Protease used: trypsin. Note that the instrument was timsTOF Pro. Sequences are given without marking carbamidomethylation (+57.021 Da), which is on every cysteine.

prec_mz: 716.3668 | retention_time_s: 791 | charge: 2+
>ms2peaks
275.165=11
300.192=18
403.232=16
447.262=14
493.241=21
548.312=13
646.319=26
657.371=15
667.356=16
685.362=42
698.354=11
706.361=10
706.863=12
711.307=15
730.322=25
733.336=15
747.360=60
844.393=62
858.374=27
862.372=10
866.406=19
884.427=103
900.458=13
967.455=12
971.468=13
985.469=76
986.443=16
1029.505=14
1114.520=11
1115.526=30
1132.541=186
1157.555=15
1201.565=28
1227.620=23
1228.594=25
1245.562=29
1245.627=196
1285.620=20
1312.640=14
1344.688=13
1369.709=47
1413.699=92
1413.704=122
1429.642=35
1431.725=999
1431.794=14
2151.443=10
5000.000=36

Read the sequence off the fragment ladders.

The precursor at m/z 716.3668 with charge 2+ has a neutral mass of 1430.719 Da.

y ladder as read from the C-terminus, with water plus a proton (19.018) as the base:
y? 403.232: +384.214 = unidentified residues
y? 646.319: +243.087 = a gap (could be D + Q, or E + N, or G + W, in either order)
y? 747.360: +101.041 = T
y? 884.427: +137.067 = H
y? 985.469: +101.042 = T
y? 1132.541: +147.072 = F
y? 1245.627: +113.086 = L/I
y? 1344.688: +99.061 = V
Spacing between the final y ion and MH+: 87.04 = S

For the b series, read from the N-terminus and start from a proton (1.007):
b? 300.192: +299.185 = unidentified residues
b? 447.262: +147.070 = F
b? 548.312: +101.050 = T
b? 685.362: +137.050 = H
b? 900.458: +215.096 = a gap (could be N + T, or Q + S, in either order)
b? 1029.505: +129.047 = E
b? 1157.555: +128.050 = Q
b? 1285.620: +128.065 = Q
MH+ less water exceeds the last b ion by 128.10, corresponding to K

Between the cleavages of b 900.458 and y 646.319, by the precursor mass: 114.04 = N

Calculated mass 1430.715 Da; matched peptide SVIFTHTNEQQK. Telling L from I takes more than these masses.

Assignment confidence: 99%
Ions assigned:
300.192	b3
403.232	y3
447.262	b4
493.241	y8 2+
548.312	b5
646.319	y5
657.371	a6
667.356	b6-H2O
685.362	b6
747.360	y6
866.406	y7-H2O
884.427	y7
900.458	b8
967.455	y8-H2O
985.469	y8
1029.505	b9
1114.520	y9-H2O
1115.526	y9-NH3
1132.541	y9
1157.555	b10
1227.620	y10-H2O
1228.594	y10-NH3
1245.627	y10
1285.620	b11
1344.688	y11
1431.725	precursor